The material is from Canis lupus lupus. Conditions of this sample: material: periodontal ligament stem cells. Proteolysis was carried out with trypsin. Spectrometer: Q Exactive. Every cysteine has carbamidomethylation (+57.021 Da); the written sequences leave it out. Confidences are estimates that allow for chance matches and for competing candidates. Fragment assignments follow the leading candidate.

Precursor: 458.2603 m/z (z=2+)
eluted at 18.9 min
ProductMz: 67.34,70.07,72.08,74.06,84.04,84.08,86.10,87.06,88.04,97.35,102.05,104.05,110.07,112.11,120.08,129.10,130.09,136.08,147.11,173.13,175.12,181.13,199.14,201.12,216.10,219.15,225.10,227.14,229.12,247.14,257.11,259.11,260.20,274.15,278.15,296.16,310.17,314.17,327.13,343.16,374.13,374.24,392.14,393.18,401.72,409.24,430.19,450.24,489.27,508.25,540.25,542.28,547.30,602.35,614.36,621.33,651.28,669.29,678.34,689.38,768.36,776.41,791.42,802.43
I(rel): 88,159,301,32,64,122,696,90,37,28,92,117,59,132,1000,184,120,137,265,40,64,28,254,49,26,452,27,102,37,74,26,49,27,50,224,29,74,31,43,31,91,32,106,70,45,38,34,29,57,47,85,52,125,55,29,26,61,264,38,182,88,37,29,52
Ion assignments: immonium K-NH3 at 84.08, immonium L/I at 86.10, immonium N at 87.06, immonium D at 88.04, a(1) at 112.11, y(1)-H2O at 129.10, y(1)-NH3 at 130.09, y(1) at 147.11, a(2) at 199.14, b(2) at 227.14, y(2) at 260.20, b(3)-H2O at 296.16, b(3) at 314.17, int. LDN at 343.16, y(3) at 374.24, b(4)-H2O at 409.24, int. SLDN at 430.19, y(4) at 489.27, b(5) at 542.28, y(5) at 602.35, y(6) at 689.38, y(7) at 776.41
ID: (+26.02)-LSSLDNLK
Confidence: 75%
Competing matches: another sequence or form, 25%